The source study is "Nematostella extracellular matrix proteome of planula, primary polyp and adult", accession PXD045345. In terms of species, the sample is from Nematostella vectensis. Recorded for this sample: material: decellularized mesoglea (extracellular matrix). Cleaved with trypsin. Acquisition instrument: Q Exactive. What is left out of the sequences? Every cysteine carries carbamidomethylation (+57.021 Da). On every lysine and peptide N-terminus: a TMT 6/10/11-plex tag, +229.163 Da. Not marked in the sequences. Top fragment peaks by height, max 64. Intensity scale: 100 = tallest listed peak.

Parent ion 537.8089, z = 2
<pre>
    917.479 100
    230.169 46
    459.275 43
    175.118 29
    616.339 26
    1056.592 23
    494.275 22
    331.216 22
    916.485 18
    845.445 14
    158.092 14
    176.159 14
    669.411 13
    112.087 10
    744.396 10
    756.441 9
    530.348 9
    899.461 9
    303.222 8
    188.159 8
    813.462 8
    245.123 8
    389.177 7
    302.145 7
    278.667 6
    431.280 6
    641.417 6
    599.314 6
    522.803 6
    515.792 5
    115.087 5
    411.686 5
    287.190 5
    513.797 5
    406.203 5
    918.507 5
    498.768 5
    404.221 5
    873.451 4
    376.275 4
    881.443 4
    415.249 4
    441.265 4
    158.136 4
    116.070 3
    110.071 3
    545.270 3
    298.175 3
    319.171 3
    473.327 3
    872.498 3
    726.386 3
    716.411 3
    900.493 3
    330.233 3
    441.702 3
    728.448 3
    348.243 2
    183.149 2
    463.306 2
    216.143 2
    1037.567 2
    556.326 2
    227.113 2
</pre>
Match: TQPLSGSR
ID confidence: confident, 99%
Molecular formula: C42[13C]4H80N13[15N]O15; Monoisotopic mass: 1073.6032 Da; Error: +0.0 ppm; Backbone bonds with an ion: 7 of 7; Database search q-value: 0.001; Measured neutral mass: 1073.603 Da
Assigned peaks:
m/z 230.17: intact tag
m/z 459.28: b2
m/z 175.12: y1
m/z 616.34: y6
m/z 331.22: b1
m/z 158.09: y1-NH3
m/z 669.41: b4
m/z 112.09: Imm-R-NH3
m/z 744.40: y7
m/z 756.44: b5
m/z 303.22: a1
m/z 813.46: b6
m/z 245.12: y2-NH3
m/z 389.18: y4-NH3
m/z 302.15: y3-NH3
m/z 431.28: a2
m/z 641.42: a4
m/z 599.31: y6-NH3
m/z 406.20: y4
m/z 441.27: b2-H2O
m/z 298.18: internal-PLS
m/z 319.17: y3
m/z 872.50: a7
m/z 726.39: y7-H2O
m/z 900.49: b7
m/z 728.45: a5
m/z 556.33: b3